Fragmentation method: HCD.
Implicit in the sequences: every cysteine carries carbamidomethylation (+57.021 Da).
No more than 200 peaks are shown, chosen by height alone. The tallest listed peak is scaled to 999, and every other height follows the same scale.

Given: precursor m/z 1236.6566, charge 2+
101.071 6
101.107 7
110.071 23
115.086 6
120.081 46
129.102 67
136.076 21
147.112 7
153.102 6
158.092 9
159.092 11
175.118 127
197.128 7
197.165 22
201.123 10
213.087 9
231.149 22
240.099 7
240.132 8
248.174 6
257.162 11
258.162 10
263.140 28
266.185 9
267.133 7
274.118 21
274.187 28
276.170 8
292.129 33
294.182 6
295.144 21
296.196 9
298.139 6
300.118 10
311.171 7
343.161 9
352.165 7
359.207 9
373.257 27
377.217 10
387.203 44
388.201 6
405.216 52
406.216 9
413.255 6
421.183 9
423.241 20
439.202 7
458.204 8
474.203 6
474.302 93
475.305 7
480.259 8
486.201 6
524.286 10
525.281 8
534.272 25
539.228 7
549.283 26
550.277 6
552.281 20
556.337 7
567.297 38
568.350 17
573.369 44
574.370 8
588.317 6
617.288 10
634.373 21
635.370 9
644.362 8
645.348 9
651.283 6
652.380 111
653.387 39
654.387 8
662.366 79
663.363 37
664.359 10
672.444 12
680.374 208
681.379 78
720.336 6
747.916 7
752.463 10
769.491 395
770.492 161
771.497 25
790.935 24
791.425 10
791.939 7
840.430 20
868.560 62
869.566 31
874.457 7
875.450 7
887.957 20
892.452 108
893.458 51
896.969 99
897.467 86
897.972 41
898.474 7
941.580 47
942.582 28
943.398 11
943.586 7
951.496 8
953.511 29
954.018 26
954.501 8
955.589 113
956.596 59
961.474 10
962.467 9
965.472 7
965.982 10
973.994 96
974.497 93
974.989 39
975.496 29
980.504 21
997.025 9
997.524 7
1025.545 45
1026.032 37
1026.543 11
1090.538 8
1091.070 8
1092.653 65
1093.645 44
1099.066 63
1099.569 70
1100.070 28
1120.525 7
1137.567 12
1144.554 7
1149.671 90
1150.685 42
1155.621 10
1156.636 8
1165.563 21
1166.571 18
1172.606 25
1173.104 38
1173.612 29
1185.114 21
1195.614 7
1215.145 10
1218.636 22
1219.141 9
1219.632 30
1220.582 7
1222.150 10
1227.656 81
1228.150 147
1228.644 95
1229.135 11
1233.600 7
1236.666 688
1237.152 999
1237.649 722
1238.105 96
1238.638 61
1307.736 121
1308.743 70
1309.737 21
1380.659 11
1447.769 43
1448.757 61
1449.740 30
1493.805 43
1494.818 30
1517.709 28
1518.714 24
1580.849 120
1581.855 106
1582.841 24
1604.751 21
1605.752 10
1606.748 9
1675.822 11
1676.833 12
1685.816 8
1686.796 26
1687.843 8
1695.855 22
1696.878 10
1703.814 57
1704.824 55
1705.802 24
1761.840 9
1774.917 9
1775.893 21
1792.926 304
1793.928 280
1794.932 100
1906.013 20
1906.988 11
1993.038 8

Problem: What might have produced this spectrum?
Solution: KFFGSLPDSWASGHSVPVVTVVR (99%)

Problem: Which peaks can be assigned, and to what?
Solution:
101.107 → a1+
110.071 → imm(H)
120.081 → imm(F)
158.092 → y1-NH3+
159.092 → imm(W)
175.118 → y1+
197.128 → int. VP
201.123 → int. SL
213.087 → int. PD
248.174 → a2+
257.162 → y2-NH3+
274.118 → int. SW
274.187 → y2+
276.170 → b2+
292.129 → int. FGS
295.144 → int. FF
296.196 → int. VPV
300.118 → int. PDS
352.165 → int. FFG
373.257 → y3+
423.241 → b3+
474.302 → y4+
475.305 → y4+ 13C
480.259 → b4+
486.201 → int. PDSW
549.283 → b5-H2O+
556.337 → y5-NH3+
567.297 → b5+
573.369 → y5+
574.370 → y5+ 13C
652.380 → a6+
653.387 → a6+ 13C
654.387 → a6+ 13C2
662.366 → b6-H2O+
663.363 → b6-H2O+ 13C
672.444 → y6+
680.374 → b6+
681.379 → b6+ 13C
752.463 → y7-NH3+
769.491 → y7+
770.492 → y7+ 13C
771.497 → y7+ 13C2
790.935 → y15++
868.560 → y8+
869.566 → y8+ 13C
887.957 → y17-H2O++
892.452 → b8+
893.458 → b8+ 13C
896.969 → y17++
897.467 → y17++ 13C
897.972 → y17++ 13C2
898.474 → y17++ 13C3
953.511 → y18++
954.018 → y18++ 13C
955.589 → y9+
956.596 → y9+ 13C
961.474 → b9-H2O+
997.025 → y19++
997.524 → y19++ 13C
1025.545 → y20++
1091.070 → b21-H2O++
1092.653 → y10+
1099.066 → y21++
1099.569 → y21++ 13C
1100.070 → y21++ 13C2
1137.567 → a10+
1149.671 → y11+
1165.563 → b10+
1166.571 → b10+ 13C
1172.606 → y22++
1173.104 → y22++ 13C
1173.612 → y22++ 13C2
1227.656 → parent-H2O++
1228.150 → parent-NH3++
1228.644 → parent-NH3++ 13C
1229.135 → parent-NH3++ 13C2
1307.736 → y13+
1308.743 → y13+ 13C
1309.737 → y13+ 13C2
1380.659 → b13+
1493.805 → y14+
1494.818 → y14+ 13C
1517.709 → b14+
1518.714 → b14+ 13C
1580.849 → y15+
1581.855 → y15+ 13C
1604.751 → b15+
1605.752 → b15+ 13C
1606.748 → b15+ 13C2
1675.822 → a16+
1676.833 → a16+ 13C
1685.816 → b16-H2O+
1686.796 → b16-NH3+
1695.855 → y16+
1703.814 → b16+
1704.824 → b16+ 13C
1774.917 → y17-H2O+
1775.893 → y17-NH3+
1792.926 → y17+
1793.928 → y17+ 13C
1794.932 → y17+ 13C2
1906.013 → y18+
1993.038 → y19+

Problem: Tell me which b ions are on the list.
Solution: b2, b3, b4, b5, b6, b8, b10, b13, b14, b15 and b16.

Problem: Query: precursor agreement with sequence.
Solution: Error in ppm: +1.0 (calculated m/z 1236.6553).